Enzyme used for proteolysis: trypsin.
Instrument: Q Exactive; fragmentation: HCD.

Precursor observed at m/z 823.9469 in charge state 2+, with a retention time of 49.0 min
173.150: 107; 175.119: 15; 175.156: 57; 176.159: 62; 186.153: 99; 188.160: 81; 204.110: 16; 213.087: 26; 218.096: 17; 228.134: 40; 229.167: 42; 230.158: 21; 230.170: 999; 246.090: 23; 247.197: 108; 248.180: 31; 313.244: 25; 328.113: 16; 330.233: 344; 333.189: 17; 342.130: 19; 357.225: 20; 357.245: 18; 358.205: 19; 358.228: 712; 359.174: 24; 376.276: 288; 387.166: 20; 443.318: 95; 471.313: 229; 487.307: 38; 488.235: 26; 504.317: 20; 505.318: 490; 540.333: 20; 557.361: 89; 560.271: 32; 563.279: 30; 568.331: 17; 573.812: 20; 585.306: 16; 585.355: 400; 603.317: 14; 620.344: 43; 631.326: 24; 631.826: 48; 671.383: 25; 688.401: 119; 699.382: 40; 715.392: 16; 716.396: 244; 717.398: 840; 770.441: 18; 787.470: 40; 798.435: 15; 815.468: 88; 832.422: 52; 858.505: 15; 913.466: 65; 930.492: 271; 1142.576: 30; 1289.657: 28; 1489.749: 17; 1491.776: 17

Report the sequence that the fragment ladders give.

Precursor: m/z 823.9469; charge: 2+; neutral mass: 1645.879 Da.

y series from the C-terminal end, starting value H2O + H+ (19.018):
y1 376.276: +357.258 = K(+229.16)
y2 505.318: +129.042 = E
y3 620.344: +115.026 = D
y4 717.398: +97.054 = P
y5 832.422: +115.024 = D
y(n) 1289.657: +457.235 = a stretch that the mass alone does not identify
Beyond the last y ion, up to the whole peptide (MH+): 357.23 = Q with the terminal +229.16

b fragments, read from the N-terminus, starting with one proton (1.007):
b1 358.228: +357.221 = Q with the terminal +229.16
b2 471.313: +113.085 = L/I
b3 585.355: +114.042 = N
b4 716.396: +131.041 = M
b5 815.468: +99.072 = V
b6 930.492: +115.024 = D
b8 1142.576: +212.084 = a gap that may be D + P (this step gives no order)
The whole peptide (MH+ - H2O) lies 486.30 above the last b ion, matching a gap that may be E + K(+229.16) (this step gives no order)

Spectrum assigned to [+229.1629]-QLNMVDPDEK[+229.1629] (calc. 1645.875 Da). Note that the steps do not separate L from I.

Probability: 0.99
Labelled peaks:
m/z 376.276: y1
m/z 505.318: y2
m/z 620.344: y3
m/z 717.398: y4
m/z 832.422: y5
m/z 1289.657: y9
m/z 358.228: b1
m/z 471.313: b2
m/z 585.355: b3
m/z 716.396: b4
m/z 815.468: b5
m/z 930.492: b6
m/z 1142.576: b8
m/z 487.307: y2-18
m/z 603.317: y3-17
m/z 568.331: b3-17
m/z 798.435: b5-17
m/z 913.466: b6-17
m/z 330.233: a1
m/z 443.318: a2
m/z 557.361: a3
m/z 688.401: a4
m/z 787.470: a5
m/z 213.087: DP internal
m/z 218.096: NM-28 internal
m/z 228.134: LN internal
m/z 246.090: NM internal
m/z 328.113: DPD internal
m/z 342.130: PDE internal
m/z 359.174: LNM internal
m/z 230.170: cleaved tag